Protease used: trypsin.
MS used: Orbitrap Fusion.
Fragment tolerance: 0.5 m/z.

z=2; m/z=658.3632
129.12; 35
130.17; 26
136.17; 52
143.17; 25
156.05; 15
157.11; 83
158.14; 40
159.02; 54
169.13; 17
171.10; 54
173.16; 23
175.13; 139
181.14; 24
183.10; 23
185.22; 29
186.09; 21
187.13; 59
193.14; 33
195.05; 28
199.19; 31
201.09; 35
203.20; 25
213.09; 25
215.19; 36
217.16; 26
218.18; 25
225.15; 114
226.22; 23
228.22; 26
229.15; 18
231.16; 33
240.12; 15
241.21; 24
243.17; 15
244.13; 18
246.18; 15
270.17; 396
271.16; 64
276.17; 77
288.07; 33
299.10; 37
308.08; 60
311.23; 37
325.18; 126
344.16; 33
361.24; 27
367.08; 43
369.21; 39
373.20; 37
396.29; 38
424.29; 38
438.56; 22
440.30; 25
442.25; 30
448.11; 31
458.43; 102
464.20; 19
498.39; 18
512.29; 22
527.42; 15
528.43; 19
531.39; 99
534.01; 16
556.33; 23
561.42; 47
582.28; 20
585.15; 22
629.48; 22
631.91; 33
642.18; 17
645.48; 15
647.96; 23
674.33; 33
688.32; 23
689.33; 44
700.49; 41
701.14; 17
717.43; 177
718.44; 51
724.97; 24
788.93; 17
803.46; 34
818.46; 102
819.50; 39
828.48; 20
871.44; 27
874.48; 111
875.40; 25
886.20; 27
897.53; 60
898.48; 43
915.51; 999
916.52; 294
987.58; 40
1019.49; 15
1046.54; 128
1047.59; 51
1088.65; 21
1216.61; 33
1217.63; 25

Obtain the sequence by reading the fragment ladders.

The precursor at m/z 658.3632 with charge 2+ has a neutral mass of 1314.712 Da.

y ions: C-terminus first, starting mass water plus a proton (19.018):
y1 175.13: +156.11 = R
y? 361.24: +186.11 = a gap (could be W, or A + D, or E + G, or S + V, in either order)
y? 531.39: +170.15 = a gap (could be A + V, or G + L/I, in either order)
y? 717.43: +186.04 = W
y? 818.46: +101.03 = T
y? 915.51: +97.05 = P
y? 1046.54: +131.03 = M
y? 1216.61: +170.07 = a gap (could be A + V, or G + L/I, in either order)
Between the last y ion and the whole peptide (MH+): 99.11 = V

Here is the b series, read from the N-terminus and starting from a proton (1.007):
b? 157.11: +156.10 = a gap (could be R, or G + V, in either order)
b? 270.17: +113.06 = L/I

The complement of y 1216.61 lies 56.99 from b 157.11: G

Together the steps give VGLMPTW{170.15}{186.11}R, with each open stretch written as its mass. Any L could be I.

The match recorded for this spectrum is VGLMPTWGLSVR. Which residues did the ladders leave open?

170.15: GL, 170.106 by calculation
186.11: SV, 186.100 by calculation
Peptide mass: 1314.712 Da (calculated).

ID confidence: 99%
Matched peaks: 129.12 (a_2), 157.11 (b_2), 159.02 (immonium W), 175.13 (y_1), 270.17 (b_3), 344.16 (y_3-NH3), 361.24 (y_3), 373.20 (a_4), 458.43 (y_8 2+), 531.39 (y_5), 717.43 (y_6), 718.44 (y_6 M+1), 818.46 (y_7), 819.50 (y_7 M+1), 897.53 (y_8-H2O), 915.51 (y_8), 916.52 (y_8 M+1), 1046.54 (y_9), 1047.59 (y_9 M+1), 1216.61 (y_11), 1217.63 (y_11 M+1)